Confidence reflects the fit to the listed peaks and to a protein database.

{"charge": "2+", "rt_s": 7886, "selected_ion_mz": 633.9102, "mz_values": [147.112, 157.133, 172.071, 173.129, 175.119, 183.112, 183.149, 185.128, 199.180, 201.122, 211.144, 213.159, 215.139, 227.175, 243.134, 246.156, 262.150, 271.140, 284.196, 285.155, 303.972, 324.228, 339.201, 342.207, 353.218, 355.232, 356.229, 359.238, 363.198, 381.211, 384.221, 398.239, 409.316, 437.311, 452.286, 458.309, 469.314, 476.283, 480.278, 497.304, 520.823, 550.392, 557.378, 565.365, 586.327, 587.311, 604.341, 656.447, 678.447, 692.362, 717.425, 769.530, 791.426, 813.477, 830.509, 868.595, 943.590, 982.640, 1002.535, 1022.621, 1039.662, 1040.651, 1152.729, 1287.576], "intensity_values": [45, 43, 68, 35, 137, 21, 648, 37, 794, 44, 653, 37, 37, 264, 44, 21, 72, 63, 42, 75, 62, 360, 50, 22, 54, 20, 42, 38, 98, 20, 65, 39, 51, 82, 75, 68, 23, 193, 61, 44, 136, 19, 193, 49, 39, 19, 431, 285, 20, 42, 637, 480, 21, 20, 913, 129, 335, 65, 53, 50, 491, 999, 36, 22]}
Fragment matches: 175.119: y_1, 262.150: y_2, 363.198: y_3, 476.283: y_4, 604.341: y_5, 717.425: y_6, 830.509: y_7, 943.590: y_8, 1040.651: y_9, 520.823: y_9 2+, 227.175: b_2, 324.228: b_3, 437.311: b_4, 550.392: b_5, 586.327: y_5-H2O, 587.311: y_5-NH3, 813.477: y_7-NH3, 199.180: a_2, 409.316: a_4, 183.149: int(IP-CO), 211.144: int(IP), 215.139: int(LT), 355.232: int(LLQ)
ID: LIPLLLQLTSR [secure]
PTMs: none
Elemental formula: C59H107N15O15
Explained intensity: 69%
Bond coverage: 9 of 10
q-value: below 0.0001
Observed mass: 1265.806 Da
Order not fixed by the main ion series: none

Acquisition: Taxon: Homo sapiens. The sample was digested using trypsin. Data were collected on Q Exactive HF.